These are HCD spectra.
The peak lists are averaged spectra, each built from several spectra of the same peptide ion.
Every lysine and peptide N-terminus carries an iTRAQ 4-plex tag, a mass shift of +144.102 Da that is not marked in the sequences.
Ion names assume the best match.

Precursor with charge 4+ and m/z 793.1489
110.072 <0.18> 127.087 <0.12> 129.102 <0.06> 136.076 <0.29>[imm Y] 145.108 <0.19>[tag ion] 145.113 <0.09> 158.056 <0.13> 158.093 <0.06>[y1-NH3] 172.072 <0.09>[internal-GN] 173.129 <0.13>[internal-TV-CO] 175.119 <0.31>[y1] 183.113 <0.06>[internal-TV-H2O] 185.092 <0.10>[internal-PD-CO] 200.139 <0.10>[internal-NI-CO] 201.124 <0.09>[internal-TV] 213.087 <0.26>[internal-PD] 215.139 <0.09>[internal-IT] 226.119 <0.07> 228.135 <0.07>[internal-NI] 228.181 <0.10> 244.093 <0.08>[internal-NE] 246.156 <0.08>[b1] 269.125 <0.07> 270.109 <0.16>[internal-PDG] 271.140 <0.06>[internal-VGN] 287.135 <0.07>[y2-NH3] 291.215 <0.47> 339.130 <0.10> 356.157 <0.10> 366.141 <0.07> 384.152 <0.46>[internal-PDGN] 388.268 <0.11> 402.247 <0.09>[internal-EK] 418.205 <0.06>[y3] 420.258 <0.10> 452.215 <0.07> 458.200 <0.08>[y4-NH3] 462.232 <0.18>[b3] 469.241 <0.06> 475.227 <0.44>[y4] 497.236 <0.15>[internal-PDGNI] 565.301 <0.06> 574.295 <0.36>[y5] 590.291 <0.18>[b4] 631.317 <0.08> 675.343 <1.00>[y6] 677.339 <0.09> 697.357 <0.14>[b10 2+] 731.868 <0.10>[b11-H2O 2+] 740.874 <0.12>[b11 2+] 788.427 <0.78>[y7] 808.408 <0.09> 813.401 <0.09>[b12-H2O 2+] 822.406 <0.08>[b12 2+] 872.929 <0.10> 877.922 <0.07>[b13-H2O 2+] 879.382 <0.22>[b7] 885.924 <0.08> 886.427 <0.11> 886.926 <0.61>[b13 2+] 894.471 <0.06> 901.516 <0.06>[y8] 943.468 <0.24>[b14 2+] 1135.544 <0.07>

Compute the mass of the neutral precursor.
Computed: 3168.566 Da. Method: (m/z − 1.00728) × 4.

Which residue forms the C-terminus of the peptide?
The residue is arginine (R).

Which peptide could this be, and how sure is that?
TSEQSSDIEKSYELPDGNIITVGNER - almost certain

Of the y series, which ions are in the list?
y1, y3, y4, y5, y6, y7 and y8.

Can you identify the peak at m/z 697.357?
The signal at m/z 697.357 is annotated b10 2+: the first 10 residues (TSEQSSDIEK), charge 2+.

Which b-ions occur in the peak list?
b1, b3, b4, b7, b10, b11, b12, b13 and b14.

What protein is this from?
Actin-1 (ACT1, Q8I4X0), residues 230 to 255.